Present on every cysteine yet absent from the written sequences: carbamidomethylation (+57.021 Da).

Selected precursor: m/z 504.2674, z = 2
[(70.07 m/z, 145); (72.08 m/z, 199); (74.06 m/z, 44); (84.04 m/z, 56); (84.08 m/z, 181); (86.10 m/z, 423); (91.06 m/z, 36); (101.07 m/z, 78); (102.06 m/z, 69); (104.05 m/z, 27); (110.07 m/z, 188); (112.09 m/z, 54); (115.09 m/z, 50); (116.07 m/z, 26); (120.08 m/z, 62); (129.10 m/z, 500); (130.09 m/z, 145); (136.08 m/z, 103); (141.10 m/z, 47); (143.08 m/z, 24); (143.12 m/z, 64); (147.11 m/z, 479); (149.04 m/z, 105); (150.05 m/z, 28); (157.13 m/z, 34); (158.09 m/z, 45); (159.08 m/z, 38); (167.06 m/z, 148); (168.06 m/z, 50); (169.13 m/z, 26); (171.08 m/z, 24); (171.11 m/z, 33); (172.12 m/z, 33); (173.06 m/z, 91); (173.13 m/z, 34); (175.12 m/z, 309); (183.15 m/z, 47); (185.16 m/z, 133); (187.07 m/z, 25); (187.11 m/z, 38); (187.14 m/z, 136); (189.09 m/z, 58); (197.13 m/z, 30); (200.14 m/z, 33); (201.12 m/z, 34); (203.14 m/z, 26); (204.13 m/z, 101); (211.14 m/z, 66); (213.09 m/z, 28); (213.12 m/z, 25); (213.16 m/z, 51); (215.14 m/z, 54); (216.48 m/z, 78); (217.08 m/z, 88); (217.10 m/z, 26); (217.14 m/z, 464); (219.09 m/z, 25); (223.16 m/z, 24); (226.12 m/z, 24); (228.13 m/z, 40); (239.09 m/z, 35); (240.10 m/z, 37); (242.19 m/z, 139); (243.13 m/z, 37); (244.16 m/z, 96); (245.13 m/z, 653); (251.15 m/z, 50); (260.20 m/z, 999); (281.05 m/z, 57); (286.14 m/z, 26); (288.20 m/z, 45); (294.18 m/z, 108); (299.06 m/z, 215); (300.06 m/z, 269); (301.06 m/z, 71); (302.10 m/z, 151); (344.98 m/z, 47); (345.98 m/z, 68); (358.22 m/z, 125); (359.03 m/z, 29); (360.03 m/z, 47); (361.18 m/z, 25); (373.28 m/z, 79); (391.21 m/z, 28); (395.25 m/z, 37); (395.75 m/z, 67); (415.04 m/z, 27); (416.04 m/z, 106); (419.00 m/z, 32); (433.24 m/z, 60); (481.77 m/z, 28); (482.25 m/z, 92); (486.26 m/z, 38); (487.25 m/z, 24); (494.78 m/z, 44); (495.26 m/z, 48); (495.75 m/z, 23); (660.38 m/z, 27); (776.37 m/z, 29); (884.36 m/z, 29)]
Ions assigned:
- a1, 74.06
- imm. E-H2O, 84.04
- imm. L/I, 86.10
- imm. E, 102.06
- imm. R-NH3, 112.09
- imm. F, 120.08
- y1-NH3, 158.09
- y1, 175.12
- a2, 187.14
- b2-H2O, 197.13
- b2, 215.14
- y3, 361.18
- precursor-H2O^2, 495.26
- precursor-NH3^2, 495.75
- y6-NH3, 776.37
Leading candidate: TLRFEGER
Assignment confidence: likely
Neutral mass: 1006.520 Da

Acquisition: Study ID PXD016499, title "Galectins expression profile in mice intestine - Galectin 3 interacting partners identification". Organism(s): Mus musculus. The sample: strain: C57BL/6; material: jejunum enterocytes. Digestion protease: trypsin. Acquired with HCD fragmentation.